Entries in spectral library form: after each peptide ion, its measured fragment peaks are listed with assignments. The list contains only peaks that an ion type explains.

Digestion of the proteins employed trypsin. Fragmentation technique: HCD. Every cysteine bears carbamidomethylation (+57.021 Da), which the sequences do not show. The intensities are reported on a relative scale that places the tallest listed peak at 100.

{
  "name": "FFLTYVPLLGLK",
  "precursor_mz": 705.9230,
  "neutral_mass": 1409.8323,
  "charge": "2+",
  "mz": [120.081, 129.103, 136.076, 143.118, 147.113, 171.113, 183.149, 187.144, 197.128, 211.144, 215.139, 265.118, 267.149, 295.144, 317.218, 360.190, 362.206, 381.250, 430.302, 494.331, 640.439, 739.504, 902.569, 1003.618, 1116.699, 1117.701],
  "intensity": [100, 21, 27, 3, 10, 3, 6, 5, 3, 6, 13, 3, 62, 34, 11, 5, 3, 3, 12, 4, 52, 13, 15, 20, 10, 11],
  "annotation": ["F immonium", "y1-H2O", "Y immonium", "internal-LG-CO", "y1", "internal-LG", "internal-PL-CO", "internal-LT-CO", "internal-VP", "internal-PL", "internal-LT", "internal-TY", "a2", "b2", "y3", "internal-YVP", "internal-FLT", "internal-PLLG", "y4", "internal-PLLGL", "y6", "y7", "y8", "y9", "y10", "y10 isotope"]
}
Chance of being right: 0.99